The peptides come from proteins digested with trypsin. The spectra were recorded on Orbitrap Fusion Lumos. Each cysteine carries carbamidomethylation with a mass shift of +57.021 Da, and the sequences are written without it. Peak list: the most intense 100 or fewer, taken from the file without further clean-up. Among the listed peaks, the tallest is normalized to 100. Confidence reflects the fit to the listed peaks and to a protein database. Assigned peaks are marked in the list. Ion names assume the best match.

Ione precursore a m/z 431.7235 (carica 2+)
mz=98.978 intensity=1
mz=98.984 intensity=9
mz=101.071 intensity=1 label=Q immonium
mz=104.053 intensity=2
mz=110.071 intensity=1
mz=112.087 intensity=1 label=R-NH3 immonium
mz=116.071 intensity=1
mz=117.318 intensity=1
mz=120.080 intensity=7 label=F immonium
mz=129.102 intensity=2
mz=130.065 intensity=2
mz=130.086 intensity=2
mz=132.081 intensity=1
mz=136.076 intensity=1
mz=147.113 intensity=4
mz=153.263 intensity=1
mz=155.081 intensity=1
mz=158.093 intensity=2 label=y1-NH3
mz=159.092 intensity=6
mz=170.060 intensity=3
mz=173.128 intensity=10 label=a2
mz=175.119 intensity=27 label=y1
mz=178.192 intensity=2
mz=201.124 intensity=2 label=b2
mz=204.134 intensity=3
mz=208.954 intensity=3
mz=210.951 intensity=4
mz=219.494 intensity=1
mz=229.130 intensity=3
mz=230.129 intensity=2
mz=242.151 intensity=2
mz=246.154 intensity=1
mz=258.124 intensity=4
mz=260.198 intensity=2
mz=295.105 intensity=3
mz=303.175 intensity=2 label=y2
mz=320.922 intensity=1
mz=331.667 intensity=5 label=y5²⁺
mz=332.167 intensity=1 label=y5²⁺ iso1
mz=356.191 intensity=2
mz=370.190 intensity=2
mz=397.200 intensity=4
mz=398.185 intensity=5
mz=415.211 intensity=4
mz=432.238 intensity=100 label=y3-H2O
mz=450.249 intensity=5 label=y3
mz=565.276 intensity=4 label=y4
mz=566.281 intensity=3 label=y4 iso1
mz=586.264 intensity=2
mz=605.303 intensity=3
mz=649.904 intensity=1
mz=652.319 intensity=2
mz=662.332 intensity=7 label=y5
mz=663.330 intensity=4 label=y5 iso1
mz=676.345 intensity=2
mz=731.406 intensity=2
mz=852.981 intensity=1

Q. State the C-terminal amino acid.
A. Arginine (R)

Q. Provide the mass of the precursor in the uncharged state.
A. From (m/z − 1.00728) × 2 we get 861.432 Da.

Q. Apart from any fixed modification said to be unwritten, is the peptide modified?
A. No.

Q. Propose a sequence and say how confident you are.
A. SIPDFQR (0.98)

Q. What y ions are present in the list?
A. y1, y2, y3, y4 and y5.

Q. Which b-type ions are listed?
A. b2.